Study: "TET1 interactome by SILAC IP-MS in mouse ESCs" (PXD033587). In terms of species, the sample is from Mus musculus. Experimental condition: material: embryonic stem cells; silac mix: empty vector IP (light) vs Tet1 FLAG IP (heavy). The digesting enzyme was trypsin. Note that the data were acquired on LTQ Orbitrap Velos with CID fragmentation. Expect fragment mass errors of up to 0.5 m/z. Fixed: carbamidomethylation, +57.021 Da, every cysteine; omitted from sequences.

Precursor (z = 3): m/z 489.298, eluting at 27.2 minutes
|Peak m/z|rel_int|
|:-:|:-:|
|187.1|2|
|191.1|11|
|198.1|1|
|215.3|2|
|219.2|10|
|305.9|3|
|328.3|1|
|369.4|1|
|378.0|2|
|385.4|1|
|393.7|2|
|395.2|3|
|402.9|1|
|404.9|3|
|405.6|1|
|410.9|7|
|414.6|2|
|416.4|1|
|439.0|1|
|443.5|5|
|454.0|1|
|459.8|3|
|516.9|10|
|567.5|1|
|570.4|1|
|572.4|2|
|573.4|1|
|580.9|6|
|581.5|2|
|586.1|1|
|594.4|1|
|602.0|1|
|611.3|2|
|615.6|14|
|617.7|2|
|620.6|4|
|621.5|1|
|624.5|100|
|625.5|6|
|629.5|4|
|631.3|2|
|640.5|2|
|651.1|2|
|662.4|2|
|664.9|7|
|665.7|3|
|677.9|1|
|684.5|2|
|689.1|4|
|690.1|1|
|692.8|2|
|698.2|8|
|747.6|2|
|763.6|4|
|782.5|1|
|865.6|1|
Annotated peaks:
443.5: y8++
516.9: y9++
580.9: y10++
624.5: y11++
698.2: y12++
219.2: b2
615.6: y11-H2O++
191.1: a2
Possible sequences:
- AFSQFVR[Label:13C(6)15N(4)]PLIAAK[Label:13C(6)15N(2)] (0.99)
PTMs: a heavy SILAC label on R7 and a heavy SILAC label on K13 | Elemental formula: C57[13C]12H110N12[15N]6O16 | Calculated monoisotopic mass: 1464.8572 Da | Share of listed intensity explained: 61% | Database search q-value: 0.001 | Species: Mus musculus | Precursor neutral mass: 1464.872 Da